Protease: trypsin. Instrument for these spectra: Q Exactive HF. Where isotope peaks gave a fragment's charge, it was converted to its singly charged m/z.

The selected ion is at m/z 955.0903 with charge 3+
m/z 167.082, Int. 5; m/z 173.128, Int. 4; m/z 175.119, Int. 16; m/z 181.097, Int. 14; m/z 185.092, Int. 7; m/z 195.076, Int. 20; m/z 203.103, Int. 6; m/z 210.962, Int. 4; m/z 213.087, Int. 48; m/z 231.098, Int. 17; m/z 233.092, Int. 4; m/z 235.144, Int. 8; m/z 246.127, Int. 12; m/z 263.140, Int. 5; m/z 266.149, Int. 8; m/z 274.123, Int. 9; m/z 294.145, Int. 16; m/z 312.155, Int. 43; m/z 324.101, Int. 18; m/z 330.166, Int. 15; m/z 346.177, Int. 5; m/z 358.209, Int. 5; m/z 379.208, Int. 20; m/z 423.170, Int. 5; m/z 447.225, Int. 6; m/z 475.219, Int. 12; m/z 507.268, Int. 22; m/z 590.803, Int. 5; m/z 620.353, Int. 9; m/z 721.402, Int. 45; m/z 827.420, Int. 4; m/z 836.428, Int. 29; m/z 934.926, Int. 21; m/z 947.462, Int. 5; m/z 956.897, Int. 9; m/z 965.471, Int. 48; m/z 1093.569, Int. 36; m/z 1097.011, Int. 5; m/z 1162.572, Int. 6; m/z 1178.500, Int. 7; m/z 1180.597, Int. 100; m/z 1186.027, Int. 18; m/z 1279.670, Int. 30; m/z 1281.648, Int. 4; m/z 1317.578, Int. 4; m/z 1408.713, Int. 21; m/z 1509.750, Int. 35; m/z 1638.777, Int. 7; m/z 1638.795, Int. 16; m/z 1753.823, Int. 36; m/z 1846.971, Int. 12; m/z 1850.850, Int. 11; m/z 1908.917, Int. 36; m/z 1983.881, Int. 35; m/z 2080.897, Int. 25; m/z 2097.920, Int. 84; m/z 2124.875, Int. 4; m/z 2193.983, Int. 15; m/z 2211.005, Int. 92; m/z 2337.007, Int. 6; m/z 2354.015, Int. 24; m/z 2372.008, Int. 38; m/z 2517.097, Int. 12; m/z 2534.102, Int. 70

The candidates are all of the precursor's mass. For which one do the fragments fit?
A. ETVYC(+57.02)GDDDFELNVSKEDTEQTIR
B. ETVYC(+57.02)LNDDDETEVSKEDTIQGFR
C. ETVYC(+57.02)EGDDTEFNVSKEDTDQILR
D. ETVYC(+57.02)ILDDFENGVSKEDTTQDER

(B)
Tally of matched b and y ions: 6 for A, 23 for B, 6 for C and 8 for D.

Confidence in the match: 99%
Ions assigned: {"y1": 175.119, "y3": 379.208, "y4": 507.268, "y5": 620.353, "y6": 721.402, "y7": 836.428, "y8": 965.471, "y9": 1093.569, "y10": 1180.597, "y10^2+": 590.803, "y11": 1279.670, "y12": 1408.713, "y13": 1509.750, "y14": 1638.795, "y15": 1753.823, "y16^2+": 934.926, "y17": 1983.881, "y18": 2097.920, "y19": 2211.005, "y20^2+": 1186.027, "y21": 2534.102, "b2": 231.098, "b3": 330.166, "y8-H2O": 947.462, "y16-H2O": 1850.850, "y18-NH3": 2080.897, "y19-NH3": 2193.983, "y19-H2O^2+": 1097.011, "y20-NH3": 2354.015, "y21-NH3": 2517.097, "b2-H2O": 213.087, "b3-H2O": 312.155, "b4-H2O": 475.219, "b18-H2O": 2124.875, "a2": 203.103, "internal VY-CO": 235.144, "internal C(+57.02)L-CO": 246.127, "internal VY": 263.140, "internal C(+57.02)L": 274.123, "internal YC(+57.02)": 324.101, "internal VYC(+57.02)": 423.170}